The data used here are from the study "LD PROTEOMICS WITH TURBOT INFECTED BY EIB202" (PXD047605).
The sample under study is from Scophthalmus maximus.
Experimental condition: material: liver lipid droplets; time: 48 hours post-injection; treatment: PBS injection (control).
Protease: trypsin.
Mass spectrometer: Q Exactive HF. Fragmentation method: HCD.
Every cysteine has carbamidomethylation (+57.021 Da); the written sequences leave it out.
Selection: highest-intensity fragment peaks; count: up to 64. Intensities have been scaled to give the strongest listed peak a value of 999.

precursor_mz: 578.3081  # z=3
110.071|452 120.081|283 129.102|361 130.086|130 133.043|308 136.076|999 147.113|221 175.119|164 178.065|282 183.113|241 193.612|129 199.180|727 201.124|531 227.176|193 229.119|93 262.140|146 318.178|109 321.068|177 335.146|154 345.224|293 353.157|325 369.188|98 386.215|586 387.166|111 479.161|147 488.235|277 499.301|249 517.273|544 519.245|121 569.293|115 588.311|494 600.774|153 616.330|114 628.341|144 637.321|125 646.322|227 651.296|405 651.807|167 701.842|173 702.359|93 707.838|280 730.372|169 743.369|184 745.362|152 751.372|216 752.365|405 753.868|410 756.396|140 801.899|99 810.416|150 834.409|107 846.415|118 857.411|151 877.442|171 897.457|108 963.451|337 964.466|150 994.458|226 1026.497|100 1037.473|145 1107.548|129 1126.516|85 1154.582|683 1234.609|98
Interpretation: LLSQHPTVNDELPNR
How sure: 90%
Mods: none
Precursor mass error: +7.0 ppm
Backbone bonds with an ion: 10 of 14
Order taken from the database: S3-Q4, P6-V8, P13-N14
Annotated peaks: 199.180 is a2, 1154.582 is y10, 386.215 is y3, 110.071 is Imm-H, 753.868 is y13^2+, 353.157 is int. SQH, 499.301 is y4, 646.322 is y11^2+, 227.176 is b2, 743.369 is y6, 701.842 is y12-17^2+, 175.119 is y1, 335.146 is int. SQH-18, 745.362 is y13-17^2+, 857.411 is y7, 810.416 is y14^2+, 628.341 is y5, 193.612 is y3^2+, 637.321 is y11-18^2+, 801.899 is y14-17^2+, 369.188 is y3-17, 1234.609 is b11
Probable co-eluting peptide: EVTTGHLNEYAGDGLR (3+), giving 229.119 is b2, 345.224 is y3, 488.235 is b5, 517.273 is y5, 588.311 is y6, 751.372 is y7, 994.458 is y9, 1107.548 is y10